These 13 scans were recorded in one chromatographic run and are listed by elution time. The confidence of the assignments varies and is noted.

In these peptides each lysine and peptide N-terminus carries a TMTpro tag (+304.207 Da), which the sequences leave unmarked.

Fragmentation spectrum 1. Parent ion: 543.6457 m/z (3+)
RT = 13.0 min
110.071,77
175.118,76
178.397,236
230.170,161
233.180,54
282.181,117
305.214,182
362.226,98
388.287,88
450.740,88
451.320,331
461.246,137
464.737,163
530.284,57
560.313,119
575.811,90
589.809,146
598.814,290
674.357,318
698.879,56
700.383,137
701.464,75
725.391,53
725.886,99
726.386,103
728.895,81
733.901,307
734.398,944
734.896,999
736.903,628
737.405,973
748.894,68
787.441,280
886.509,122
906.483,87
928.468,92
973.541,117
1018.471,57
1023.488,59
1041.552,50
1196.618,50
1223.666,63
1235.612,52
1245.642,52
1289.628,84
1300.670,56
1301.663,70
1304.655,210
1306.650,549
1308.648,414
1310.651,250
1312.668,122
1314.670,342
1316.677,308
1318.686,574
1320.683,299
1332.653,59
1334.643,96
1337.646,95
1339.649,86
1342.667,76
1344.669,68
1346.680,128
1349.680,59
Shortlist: not identified

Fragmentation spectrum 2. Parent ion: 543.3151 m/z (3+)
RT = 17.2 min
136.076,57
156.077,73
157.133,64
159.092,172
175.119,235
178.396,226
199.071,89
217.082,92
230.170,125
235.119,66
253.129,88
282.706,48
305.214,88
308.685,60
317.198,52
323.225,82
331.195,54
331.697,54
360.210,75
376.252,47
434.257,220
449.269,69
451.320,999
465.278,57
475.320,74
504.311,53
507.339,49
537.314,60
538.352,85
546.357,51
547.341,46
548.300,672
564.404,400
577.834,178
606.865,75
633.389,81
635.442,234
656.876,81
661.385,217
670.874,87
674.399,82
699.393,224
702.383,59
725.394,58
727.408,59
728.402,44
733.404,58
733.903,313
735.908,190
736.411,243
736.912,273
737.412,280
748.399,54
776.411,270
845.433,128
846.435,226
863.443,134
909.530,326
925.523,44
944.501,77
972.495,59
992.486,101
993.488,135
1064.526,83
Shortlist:
1) ENIDSEALK isolated at M+1 (0.99)
Elemental formula: C58[13C]14H121N13[15N]4O24
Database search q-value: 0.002
Residues whose order the peaks leave open: none
Marked peaks: y(1) 451.32, b(2) 548.30, y(2) 564.40, b(4) 776.41, y(3) 635.44, b(5)-H2O M+1 846.44, b(1) 434.26, b(3) 661.39, b(6) M+1 993.49, b(5) 863.44, b(5)-H2O 845.43, b(6) 992.49, tag ion 305.21, a(3) 633.39, y(2) 2+ 282.71

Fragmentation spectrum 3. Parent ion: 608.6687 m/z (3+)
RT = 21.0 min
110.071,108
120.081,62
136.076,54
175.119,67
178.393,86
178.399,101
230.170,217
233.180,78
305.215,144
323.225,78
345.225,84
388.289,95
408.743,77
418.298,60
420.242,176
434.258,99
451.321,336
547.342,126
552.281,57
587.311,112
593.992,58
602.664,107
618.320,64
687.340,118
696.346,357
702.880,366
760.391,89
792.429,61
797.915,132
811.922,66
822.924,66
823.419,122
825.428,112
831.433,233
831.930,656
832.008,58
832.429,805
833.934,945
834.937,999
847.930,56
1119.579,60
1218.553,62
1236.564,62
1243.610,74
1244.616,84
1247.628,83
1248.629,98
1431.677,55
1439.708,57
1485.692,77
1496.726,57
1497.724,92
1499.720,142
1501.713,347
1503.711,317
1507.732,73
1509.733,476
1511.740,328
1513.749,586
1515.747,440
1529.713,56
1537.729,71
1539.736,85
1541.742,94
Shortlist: no confident match

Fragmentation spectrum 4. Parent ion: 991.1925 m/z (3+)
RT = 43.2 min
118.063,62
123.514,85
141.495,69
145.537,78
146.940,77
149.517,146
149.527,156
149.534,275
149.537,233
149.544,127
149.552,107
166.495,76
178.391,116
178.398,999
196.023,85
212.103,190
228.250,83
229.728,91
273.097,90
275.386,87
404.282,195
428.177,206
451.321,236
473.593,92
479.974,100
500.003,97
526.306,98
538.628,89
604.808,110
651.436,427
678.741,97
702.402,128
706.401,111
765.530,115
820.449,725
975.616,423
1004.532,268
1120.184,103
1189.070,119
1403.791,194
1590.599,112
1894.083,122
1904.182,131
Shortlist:
1) VSQSNPSFGQTMPNTDPNISLK isolated at M+1 (0.85)
2) other (0.15)
Elemental formula: C116[13C]14H210N30[15N]4O42S
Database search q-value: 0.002
Residues whose order the peaks leave open: S2-S4, P6-S7, F8-D16, P17-I19, S20-L21
Marked peaks: b(5) 820.45, y(3) 651.44, y(6) 975.62, b(7) 1004.53, y(1) 451.32, internal PNTD 428.18, b(1) 404.28, b(4) 706.40

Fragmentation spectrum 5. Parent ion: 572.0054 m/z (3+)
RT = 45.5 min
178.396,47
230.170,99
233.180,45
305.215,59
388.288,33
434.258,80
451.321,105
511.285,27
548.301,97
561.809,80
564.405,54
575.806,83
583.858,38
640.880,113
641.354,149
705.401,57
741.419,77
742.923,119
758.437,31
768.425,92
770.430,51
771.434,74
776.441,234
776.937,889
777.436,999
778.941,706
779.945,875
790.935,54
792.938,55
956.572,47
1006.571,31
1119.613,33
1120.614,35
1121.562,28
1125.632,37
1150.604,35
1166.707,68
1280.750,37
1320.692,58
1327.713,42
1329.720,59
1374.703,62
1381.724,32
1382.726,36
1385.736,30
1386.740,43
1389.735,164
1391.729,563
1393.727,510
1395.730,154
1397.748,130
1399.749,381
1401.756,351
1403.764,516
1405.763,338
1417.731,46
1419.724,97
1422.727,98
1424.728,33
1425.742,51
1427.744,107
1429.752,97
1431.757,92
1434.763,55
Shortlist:
1) ENPILQELK with a sodium ion in place of a proton (+21.982 Da) (unlocalised) (0.25)
2) other (0.75)
Marked peaks: y(8) 2+ 640.88, y(1) 451.32, b(2) 548.30, b(1) 434.26, y(7) 1166.71, tag ion 305.22, y(2) 564.41, y(5) 956.57, y(7) 2+ 583.86, y(8) 1280.75, b(7) 1150.60, b(4) 758.44

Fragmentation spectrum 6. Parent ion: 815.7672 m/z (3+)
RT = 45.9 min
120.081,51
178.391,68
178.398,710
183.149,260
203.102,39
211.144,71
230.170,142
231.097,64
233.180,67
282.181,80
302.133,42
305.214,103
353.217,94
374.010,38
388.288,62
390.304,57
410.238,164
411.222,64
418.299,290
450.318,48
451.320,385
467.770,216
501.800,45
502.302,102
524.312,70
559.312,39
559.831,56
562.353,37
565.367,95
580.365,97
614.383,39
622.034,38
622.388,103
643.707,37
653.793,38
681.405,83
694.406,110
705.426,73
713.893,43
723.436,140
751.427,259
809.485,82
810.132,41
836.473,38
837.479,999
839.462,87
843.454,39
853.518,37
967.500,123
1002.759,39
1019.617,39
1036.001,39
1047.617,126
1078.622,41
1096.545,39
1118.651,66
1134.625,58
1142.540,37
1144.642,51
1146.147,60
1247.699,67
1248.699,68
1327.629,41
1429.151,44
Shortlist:
1) LFGTNPIAETEESGNEK isolated at M+1 (0.99)
Elemental formula: C94[13C]14H172N22[15N]4O37
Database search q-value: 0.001
Residues whose order the peaks leave open: P6-I7, E12-S13
Marked peaks: b(5) 837.48, y(1) 451.32, b(1) 418.30, internal PI-CO 183.15, y(4) 751.43, b(4) 723.44, b(7) 1047.62, y(6) 967.50, y(3) 694.41, tag ion 305.21, b(3) 622.39, y(2) 580.37, b(2) 565.37, a(5) 809.49, internal PIA 282.18, b(4)-H2O 705.43, internal PI 211.14, b(9) M+1 1248.70, b(9) 1247.70, b(8) 1118.65, y(5)-NH3 2+ 411.22, internal ET 231.10, a(1) 390.30, imm F 120.08, internal AET 302.13, y(7) 1096.55, a(7) 1019.62, internal ET-CO 203.10, y(2)-H2O 562.35

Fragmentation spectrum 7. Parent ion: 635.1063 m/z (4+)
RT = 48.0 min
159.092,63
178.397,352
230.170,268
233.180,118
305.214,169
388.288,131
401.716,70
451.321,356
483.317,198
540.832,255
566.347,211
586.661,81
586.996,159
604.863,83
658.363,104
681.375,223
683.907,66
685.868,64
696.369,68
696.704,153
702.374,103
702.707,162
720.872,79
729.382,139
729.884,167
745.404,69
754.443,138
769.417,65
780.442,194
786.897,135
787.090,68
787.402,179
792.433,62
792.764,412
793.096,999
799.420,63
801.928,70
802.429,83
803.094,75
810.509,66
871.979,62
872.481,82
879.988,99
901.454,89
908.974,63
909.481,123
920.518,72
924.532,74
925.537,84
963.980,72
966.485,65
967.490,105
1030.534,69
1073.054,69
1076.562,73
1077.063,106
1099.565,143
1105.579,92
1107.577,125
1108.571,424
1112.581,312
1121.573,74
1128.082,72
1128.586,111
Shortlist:
1) KLDDQWLVEVDDK, carrying a sodium ion in place of a proton (+21.982 Da) at an undetermined site (0.90)
Marked peaks: y(1) 451.32, b(4) 2+ 540.83, y(3) 681.38, y(2) 566.35, b(3) 2+ 483.32, y(4) 780.44, y(10) 2+ M+1 787.40, tag ion 305.21, y(9) 2+ M+1 729.88, y(9) 2+ 729.38, b(7) 2+ 754.44, y(10) 2+ 786.90, b(5) 2+ 604.86, y(9)-NH3 2+ 720.87, b(10)-NH3 2+ 920.52, y(6) 1030.53, imm W 159.09

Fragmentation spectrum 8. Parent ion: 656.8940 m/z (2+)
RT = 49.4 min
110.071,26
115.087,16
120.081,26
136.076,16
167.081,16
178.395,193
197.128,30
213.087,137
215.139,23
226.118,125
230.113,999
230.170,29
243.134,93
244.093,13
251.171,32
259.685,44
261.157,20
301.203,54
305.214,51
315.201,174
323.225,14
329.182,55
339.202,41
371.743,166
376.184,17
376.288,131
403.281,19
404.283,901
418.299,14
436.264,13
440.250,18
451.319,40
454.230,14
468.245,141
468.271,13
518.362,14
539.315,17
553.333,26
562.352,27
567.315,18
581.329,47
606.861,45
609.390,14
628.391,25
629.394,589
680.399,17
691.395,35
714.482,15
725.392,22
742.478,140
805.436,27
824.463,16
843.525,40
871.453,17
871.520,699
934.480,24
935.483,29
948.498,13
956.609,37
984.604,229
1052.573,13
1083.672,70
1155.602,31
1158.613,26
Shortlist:
1) VPQLEIVPN (0.99)
Elemental formula: C54[13C]7H102N12[15N]2O17
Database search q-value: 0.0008
Residues whose order the peaks leave open: P2-Q3, P8-N9
Marked peaks: y(2) 230.11, b(1) 404.28, b(5) 871.52, b(3) 629.39, b(6) 984.60, internal PQLE 468.25, b(4) 742.48, y(2)-NH3 213.09, a(1) 376.29, internal PQ 226.12, internal LE 243.13, b(7) 1083.67, y(3) 329.18, tag ion 305.21, internal PQLEI 581.33, internal PQL 339.20, a(5) 843.53, a(6) 956.61, internal VP 197.13, internal LE-CO 215.14, internal PQLEIV 680.40, a(4) 714.48

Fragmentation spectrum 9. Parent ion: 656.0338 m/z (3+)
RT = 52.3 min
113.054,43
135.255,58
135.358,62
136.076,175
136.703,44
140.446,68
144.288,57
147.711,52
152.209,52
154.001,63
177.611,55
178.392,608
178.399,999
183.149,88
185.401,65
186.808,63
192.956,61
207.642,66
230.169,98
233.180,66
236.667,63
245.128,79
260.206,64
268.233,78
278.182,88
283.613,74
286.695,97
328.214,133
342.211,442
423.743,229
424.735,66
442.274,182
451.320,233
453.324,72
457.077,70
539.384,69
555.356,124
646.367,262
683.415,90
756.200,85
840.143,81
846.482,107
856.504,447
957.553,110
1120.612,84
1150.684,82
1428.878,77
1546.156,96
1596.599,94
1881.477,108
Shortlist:
1) HLQYYTPLPFLNR (0.99)
Elemental formula: C88[13C]7H141N21[15N]2O22
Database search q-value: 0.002
Residues whose order the peaks leave open: P7-L8, P9-R13
Marked peaks: y(7) 856.50, b(3) 2+ 342.21, y(5) 646.37, b(4) 2+ 423.74, b(1) 442.27, imm Y 136.08, b(2) 555.36, y(8) 957.55, b(4) 846.48, b(3) 683.42, b(2) 2+ 278.18, y(9) 1120.61

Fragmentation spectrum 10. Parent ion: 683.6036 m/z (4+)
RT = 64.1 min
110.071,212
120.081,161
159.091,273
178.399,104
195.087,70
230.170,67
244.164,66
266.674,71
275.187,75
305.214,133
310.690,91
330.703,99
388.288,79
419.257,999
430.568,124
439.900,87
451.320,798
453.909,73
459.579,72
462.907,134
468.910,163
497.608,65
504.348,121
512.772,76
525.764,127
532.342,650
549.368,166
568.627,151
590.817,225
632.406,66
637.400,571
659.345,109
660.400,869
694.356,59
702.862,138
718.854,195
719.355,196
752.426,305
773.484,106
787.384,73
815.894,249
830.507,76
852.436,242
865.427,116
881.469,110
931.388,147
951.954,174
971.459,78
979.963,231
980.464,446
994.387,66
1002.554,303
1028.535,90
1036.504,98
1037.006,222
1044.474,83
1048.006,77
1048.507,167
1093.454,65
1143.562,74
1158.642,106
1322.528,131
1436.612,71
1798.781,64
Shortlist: unidentified

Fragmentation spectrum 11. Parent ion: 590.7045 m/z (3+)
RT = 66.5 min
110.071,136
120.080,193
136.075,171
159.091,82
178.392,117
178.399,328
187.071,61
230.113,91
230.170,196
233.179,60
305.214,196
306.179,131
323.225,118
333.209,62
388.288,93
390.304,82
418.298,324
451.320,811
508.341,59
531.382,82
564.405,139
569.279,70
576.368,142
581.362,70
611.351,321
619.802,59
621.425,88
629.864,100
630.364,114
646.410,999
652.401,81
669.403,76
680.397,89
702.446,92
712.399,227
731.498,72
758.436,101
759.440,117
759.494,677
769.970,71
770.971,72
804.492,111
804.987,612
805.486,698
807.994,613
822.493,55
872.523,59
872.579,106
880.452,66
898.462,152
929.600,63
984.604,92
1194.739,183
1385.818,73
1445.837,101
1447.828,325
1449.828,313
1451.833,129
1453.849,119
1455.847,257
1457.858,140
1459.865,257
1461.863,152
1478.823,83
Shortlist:
1) TGLPIGVLEIK, carrying a sodium ion in place of a proton (+21.982 Da) at an undetermined site (0.35)
2) other (0.65)
Marked peaks: y(1) 451.32, tag ion 305.21, y(8) 1194.74, b(3) 576.37, y(2) 564.41, y(6) 984.60

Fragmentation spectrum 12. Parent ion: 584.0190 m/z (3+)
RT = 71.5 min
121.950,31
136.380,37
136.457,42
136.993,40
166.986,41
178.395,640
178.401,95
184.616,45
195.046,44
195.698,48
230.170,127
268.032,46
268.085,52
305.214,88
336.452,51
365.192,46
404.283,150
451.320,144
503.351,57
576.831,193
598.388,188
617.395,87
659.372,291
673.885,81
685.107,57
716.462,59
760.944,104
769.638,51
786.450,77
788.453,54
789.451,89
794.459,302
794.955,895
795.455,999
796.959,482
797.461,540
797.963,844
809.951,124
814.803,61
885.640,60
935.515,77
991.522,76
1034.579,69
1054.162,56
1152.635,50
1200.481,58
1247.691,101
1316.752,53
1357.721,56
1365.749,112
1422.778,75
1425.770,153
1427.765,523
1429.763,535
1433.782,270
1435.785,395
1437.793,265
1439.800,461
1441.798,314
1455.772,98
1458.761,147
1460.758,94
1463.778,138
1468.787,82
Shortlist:
1) VVNVVLSDFK + a sodium ion in place of a proton (+21.982 Da) (site open) (0.40)
2) other (0.60)
Marked peaks: y(2) 598.39, b(1) 404.28, y(1) 451.32, y(8) 1247.69, tag ion 305.21, b(3) 617.40, y(9) 2+ 673.89, y(5) 935.52, y(6) 1034.58, b(4) 716.46, b(2) 503.35

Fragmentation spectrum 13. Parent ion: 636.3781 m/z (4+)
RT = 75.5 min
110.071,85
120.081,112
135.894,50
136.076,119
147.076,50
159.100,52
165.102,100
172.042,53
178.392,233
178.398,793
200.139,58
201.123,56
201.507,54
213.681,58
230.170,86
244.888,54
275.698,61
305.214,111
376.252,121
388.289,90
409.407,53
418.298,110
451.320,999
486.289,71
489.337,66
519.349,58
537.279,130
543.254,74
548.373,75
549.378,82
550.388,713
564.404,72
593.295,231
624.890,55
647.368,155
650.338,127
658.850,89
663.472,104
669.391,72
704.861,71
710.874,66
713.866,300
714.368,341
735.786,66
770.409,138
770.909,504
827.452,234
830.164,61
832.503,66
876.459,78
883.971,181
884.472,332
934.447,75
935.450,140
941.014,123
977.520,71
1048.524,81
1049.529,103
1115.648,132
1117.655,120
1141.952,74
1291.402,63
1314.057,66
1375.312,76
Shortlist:
1) LNN[Deamidated]GTNEHIQLLNLLVK (0.90)
2) LN[Deamidated]NGTNEHIQLLNLLVK (0.10)
Elemental formula: C101[13C]14H194N26[15N]4O33
Residues whose order the peaks leave open: N2-N3, G4-E7, I9-Q10, L12-N13
Marked peaks for the first candidate: y(1) 451.32, y(2) 550.39, b(10) 2+ M+1 714.37, b(13) 2+ M+1 884.47, b(10) 2+ 713.87, b(8) 2+ 593.30, b(13) 2+ 883.97, b(3) 647.37, b(11) 2+ 770.41, tag ion 305.21, b(1) 418.30, y(3) 663.47, b(7) M+1 1049.53, imm H 110.07, b(7) 1048.52, b(10)-H2O 2+ 704.86, y(2) 2+ 275.70

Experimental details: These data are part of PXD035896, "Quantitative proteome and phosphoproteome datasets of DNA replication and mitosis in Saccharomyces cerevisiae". Sample source (organism): Saccharomyces cerevisiae. Recorded for this sample: strain: W303; material: cells; genotype: wild type; medium: YEPD (yeast extract, peptone, glucose); method: TMT isobaric labelling. The peptides result from digestion with trypsin. Fragmentation: HCD.